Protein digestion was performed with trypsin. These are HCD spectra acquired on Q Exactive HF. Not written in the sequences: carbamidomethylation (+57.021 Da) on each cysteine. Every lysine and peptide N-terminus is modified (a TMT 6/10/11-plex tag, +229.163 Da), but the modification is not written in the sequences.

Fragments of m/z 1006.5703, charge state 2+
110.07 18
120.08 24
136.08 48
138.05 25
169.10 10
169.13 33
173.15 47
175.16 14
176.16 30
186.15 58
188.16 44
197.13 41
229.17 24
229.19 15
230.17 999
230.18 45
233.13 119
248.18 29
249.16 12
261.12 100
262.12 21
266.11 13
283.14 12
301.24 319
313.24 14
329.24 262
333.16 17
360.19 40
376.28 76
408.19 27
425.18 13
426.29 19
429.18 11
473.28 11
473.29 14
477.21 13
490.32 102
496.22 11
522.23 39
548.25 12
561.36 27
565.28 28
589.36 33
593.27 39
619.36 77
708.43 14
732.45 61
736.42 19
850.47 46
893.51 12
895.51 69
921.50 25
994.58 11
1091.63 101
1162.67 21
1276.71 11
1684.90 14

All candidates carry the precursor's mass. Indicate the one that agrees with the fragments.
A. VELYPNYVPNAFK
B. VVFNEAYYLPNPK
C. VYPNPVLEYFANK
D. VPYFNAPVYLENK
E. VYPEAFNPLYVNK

Selected: D, VPYFNAPVYLENK.

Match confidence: high
Fragment matches:
230.17	whole tag
301.24	a1
329.24	b1
233.13	int(PY-CO)
490.32	y2
1091.63	y7
261.12	int(PY)
619.36	y3
376.28	y1
895.51	y5
732.45	y4
136.08	imm(Y)
850.47	b5
197.13	int(PV)
360.19	int(PVY)
593.27	int(PYFNA)
522.23	int(PYFN)
169.13	int(PV-CO)
589.36	b3
561.36	a3
408.19	int(PYF)
921.50	b6
120.08	imm(F)
262.12	int(FN)
1162.67	y8
736.42	b4
426.29	b2
333.16	int(FNA)
473.29	y2-NH3
708.43	a4
425.18	int(YFN)
893.51	a6
1276.71	y9
473.28	int(PVYL)
496.22	int(YFNA)
994.58	y6
169.10	int(AP)